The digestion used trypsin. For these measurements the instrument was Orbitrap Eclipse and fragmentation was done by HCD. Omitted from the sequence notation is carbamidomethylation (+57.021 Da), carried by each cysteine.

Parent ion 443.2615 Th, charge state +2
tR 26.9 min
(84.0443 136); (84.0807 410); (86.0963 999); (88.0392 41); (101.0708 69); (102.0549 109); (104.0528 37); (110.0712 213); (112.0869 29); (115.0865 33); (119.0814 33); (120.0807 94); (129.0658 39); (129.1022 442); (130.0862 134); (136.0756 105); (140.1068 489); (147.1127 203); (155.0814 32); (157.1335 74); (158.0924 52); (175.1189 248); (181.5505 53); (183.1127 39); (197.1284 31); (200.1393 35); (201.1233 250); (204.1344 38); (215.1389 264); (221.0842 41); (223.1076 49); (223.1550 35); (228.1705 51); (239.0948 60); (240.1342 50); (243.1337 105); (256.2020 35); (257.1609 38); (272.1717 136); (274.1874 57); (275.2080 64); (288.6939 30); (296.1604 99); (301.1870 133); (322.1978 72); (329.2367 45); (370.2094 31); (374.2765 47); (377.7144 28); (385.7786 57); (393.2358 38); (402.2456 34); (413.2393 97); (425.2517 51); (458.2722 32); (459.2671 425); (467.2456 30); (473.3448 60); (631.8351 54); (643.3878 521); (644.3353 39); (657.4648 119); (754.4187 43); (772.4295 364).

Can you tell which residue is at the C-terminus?
Arginine, symbol R.

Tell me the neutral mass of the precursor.
With 1.00728 as the proton mass, (m/z − 1.00728) × 2 = 884.508 Da.

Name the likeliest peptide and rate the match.
IEK(prop)GQVR
Posterior probability: 90%

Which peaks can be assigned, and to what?
175.1189: y1
274.1874: y2
402.2456: y3
459.2671: y4
643.3878: y5
322.1978: y5^2
772.4295: y6
243.1337: b2
158.0924: y1-17
257.1609: y2-17
754.4187: y6-18
377.7144: y6-18^2
467.2456: b4-17
215.1389: a2
370.2094: internal-K(prop)GQ
84.0443: imm. E-18
86.0963: imm. L/I
101.0708: imm. Q
102.0549: imm. E
112.0869: imm. R-17